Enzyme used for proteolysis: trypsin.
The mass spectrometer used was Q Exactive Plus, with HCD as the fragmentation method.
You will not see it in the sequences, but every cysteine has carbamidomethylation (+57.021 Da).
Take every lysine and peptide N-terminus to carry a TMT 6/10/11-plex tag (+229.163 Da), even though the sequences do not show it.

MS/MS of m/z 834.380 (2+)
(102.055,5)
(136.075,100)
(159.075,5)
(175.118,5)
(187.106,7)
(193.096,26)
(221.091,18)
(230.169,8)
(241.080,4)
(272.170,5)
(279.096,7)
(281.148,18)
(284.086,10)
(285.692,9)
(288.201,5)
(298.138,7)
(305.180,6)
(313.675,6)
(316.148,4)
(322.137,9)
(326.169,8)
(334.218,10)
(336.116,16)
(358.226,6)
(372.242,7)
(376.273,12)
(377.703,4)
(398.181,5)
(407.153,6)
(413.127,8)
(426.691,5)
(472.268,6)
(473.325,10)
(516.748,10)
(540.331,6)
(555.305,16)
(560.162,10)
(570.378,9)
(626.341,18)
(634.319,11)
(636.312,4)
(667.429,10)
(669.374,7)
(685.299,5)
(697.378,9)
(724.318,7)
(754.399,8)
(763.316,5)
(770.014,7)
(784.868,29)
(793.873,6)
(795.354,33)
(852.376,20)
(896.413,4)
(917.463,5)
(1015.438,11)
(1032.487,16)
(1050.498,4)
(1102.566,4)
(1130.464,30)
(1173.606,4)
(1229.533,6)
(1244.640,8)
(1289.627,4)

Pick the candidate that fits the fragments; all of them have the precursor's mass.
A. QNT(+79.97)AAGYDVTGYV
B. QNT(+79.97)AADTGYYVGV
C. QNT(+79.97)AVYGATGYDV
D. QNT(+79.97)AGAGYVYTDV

The peptide is QNT(+79.97)AAGYDVTGYV (A). Matches among the b and y ions: 9 for A, 4 for B, 3 for C and 4 for D.

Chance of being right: 99%
Peak annotations: Y immonium = 136.075, b5 = 795.354, b8 = 1130.464, int. GY-28 = 193.096, b6 = 852.376, y2 = 281.148, int. GY = 221.091, b4-98 = 626.341, b3-98 = 555.305, int. GYD = 336.116, b8-98 = 1032.487, b7 = 1015.438, int. TGY = 322.137, b5-98 = 697.378, tag ion = 230.169, b6-98 = 754.399, int. DVT-18 = 298.138, b4 = 724.318, int. YD = 279.096, int. AGYD = 407.153, b2 = 472.268, b9 = 1229.533, b1 = 358.226, int. TG = 159.075, b7-98 = 917.463, b11-98 = 1289.627, int. DVT = 316.148